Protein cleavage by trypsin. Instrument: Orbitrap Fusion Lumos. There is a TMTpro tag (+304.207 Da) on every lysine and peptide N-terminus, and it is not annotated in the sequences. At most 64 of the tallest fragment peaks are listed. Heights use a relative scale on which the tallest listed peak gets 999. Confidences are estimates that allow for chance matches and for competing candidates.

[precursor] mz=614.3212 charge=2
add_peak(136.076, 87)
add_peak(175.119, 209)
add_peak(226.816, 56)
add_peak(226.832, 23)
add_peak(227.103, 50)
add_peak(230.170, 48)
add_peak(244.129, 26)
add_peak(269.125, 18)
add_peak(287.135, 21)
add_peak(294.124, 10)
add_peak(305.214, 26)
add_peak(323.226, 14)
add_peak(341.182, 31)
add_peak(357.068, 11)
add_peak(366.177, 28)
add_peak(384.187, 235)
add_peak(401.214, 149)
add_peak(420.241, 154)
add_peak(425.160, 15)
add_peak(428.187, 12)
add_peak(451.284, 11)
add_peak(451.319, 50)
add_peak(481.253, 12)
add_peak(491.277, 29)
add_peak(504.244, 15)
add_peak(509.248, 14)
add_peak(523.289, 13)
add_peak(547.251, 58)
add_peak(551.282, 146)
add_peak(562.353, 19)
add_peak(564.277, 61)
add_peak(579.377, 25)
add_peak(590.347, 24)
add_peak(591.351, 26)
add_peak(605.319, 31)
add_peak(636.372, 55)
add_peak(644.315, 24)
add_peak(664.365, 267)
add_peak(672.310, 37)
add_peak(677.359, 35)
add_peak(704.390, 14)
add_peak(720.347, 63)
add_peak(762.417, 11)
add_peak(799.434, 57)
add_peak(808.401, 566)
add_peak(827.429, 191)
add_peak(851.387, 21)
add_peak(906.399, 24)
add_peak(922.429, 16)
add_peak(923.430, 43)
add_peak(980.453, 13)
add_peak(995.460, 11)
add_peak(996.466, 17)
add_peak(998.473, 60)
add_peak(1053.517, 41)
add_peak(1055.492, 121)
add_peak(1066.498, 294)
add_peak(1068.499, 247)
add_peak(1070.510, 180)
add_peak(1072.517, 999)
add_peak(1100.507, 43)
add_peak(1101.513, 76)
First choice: DMLYPER (prob. 98%)
Modifications: only the fixed ones
Cleavages seen: 5 of 6
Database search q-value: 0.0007
Order taken from the database: P5-E6
Identified fragments: 175.119 (y1) | 401.214 (y3) | 564.277 (y4) | 677.359 (y5) | 808.401 (y6) | 420.241 (b1) | 551.282 (b2) | 664.365 (b3) | 827.429 (b4) | 1053.517 (b6) | 287.135 (y2-NH3) | 384.187 (y3-NH3) | 547.251 (y4-NH3) | 523.289 (a2) | 636.372 (a3) | 799.434 (a4) | 605.319 (precursor-H2O²⁺) | 227.103 (internal PE) | 136.076 (immonium Y) | 305.214 (intact tag)